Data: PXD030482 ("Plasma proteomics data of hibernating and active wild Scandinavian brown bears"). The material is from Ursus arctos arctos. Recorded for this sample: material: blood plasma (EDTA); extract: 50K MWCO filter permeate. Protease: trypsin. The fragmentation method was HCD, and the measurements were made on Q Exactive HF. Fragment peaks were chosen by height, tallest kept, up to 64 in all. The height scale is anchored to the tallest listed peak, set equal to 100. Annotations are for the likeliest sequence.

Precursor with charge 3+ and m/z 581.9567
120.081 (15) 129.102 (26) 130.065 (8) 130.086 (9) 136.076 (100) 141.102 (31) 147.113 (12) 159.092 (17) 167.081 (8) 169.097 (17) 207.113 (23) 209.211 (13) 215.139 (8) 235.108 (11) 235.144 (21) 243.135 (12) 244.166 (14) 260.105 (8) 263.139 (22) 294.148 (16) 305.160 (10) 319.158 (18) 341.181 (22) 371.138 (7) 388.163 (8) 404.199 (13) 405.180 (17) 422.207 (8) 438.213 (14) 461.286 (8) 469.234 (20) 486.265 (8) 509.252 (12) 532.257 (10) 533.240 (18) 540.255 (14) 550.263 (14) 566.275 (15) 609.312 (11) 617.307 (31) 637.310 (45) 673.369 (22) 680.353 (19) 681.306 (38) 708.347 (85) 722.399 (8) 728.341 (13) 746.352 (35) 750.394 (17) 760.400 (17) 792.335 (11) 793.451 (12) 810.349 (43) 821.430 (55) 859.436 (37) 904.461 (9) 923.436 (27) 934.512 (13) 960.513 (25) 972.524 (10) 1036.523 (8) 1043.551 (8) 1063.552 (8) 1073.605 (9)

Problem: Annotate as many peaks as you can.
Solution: 147.113 is y1 +K, 294.148 is y2 +M(ox), 422.207 is y3 +Q, 550.263 is y4 +Q, 681.306 is y5 +M, 810.349 is y6 +E, 923.436 is y7 +L, 1036.523 is y8 +L, 169.097 is b2 +AP, 509.252 is b5 +PGW, 637.310 is b6 +Q, 708.347 is b7 +A, 821.430 is b8 +L, 934.512 is b9 +L, 1063.552 is b10 +E, 129.102 is y1-H2O, 130.086 is y1-NH3, 404.199 is y3-H2O, 405.180 is y3-NH3, 486.265 is y4-CH4SO, 532.257 is y4-H2O, 533.240 is y4-NH3, 617.307 is y5-CH4SO, 746.352 is y6-CH4SO, 792.335 is y6-H2O, 859.436 is y7-CH4SO, 972.524 is y8-CH4SO, 1043.551 is y9-CH4SO, 305.160 is b4-H2O, 141.102 is a2, 609.312 is a6, 680.353 is a7, 215.139 is LE-CO internal, 243.135 is LE internal, 260.105 is MQ internal, 388.163 is MQQ internal, 438.213 is PPGW internal, 540.255 is PGWQA internal, 566.275 is PPGWQ internal, 159.092 is imm. W

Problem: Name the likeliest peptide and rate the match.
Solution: APPGWQALLEMQQM(ox)K
Certainty: 0.99

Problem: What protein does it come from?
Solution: Fibrinogen alpha chain (A0A452RFM8, Ursus americanus), residues 244 to 258; number of other genes with the same peptide: 2.